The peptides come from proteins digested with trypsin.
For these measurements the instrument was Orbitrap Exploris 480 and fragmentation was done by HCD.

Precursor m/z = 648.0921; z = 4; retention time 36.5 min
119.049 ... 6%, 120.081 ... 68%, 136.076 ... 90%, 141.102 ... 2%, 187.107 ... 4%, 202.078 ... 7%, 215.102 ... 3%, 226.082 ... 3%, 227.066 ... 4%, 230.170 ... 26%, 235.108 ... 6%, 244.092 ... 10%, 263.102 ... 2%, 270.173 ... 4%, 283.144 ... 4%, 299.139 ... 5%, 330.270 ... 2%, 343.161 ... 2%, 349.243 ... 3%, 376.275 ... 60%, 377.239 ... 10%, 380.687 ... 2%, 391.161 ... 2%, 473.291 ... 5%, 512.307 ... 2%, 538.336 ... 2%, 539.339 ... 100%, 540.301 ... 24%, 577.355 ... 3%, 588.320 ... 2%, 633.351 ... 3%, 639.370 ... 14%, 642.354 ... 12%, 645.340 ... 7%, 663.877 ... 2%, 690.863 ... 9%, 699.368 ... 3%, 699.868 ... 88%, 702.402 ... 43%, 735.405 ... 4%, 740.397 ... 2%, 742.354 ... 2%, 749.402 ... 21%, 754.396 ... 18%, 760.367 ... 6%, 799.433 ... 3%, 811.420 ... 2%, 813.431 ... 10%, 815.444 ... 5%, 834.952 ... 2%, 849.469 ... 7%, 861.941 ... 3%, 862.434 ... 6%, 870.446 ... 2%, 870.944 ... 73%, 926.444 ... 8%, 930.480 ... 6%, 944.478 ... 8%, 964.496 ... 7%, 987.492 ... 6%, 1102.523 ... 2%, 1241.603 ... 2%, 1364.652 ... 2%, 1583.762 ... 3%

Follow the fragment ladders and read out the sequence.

Precursor (4+) at m/z 648.0921: neutral mass 2588.339 Da.

y series (read from the C-terminus; start 19.018, water plus a proton):
y1 376.275: +357.257 = K(+229.16)
y2 539.339: +163.064 = Y
y3 702.402: +163.063 = Y
y4 849.469: +147.067 = F
y5 964.496: +115.027 = D
Remainder from the last y ion to MH+: 1624.85 = a stretch that the mass alone does not identify

Series: b; read from: N-terminus; start: a proton (1.007):
b1 377.239: +376.232 = F with the terminal +229.16
b2 540.301: +163.062 = Y
b3 639.370: +99.069 = V
b4 754.396: +115.026 = D
b5 811.420: +57.024 = G
b6 926.444: +115.024 = D

Joining the ladders at b 926.444 and y 964.496: 699.41 = a stretch that the mass alone does not identify

Partial sequence: (tmt)-FYVDGD(699.41 Da)DFYYK(tmt).

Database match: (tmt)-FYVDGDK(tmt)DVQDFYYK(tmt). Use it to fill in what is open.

Gap 699.41 -> K(tmt)DVQ (699.412)
The whole peptide comes to 2588.341 Da, against 2588.339 measured.

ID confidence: 99%
Ions assigned:
120.081  imm(F)
136.076  imm(Y)
187.107  VD-CO internal
215.102  VD internal
230.170  tag ion
235.108  DF-CO internal
244.092  QD internal
263.102  DF internal
270.173  y2 2+
343.161  DVQ internal
349.243  a1
376.275  y1
377.239  b1
391.161  QDF internal
473.291  DK(tmt) internal
512.307  a2
539.339  y2
540.301  b2
588.320  DK(tmt)D internal
633.351  b7-H2O 2+
639.370  b3
642.354  b7 2+
645.340  DGDK(tmt) internal
690.863  b8-H2O 2+
699.868  b8 2+
702.402  y3
740.397  b9-H2O 2+
749.402  b9 2+
754.396  b4
811.420  b5
813.431  b10 2+
849.469  y4
861.941  b11-H2O 2+
862.434  b11-NH3 2+
870.944  b11 2+
926.444  b6
944.478  b12 2+
964.496  y5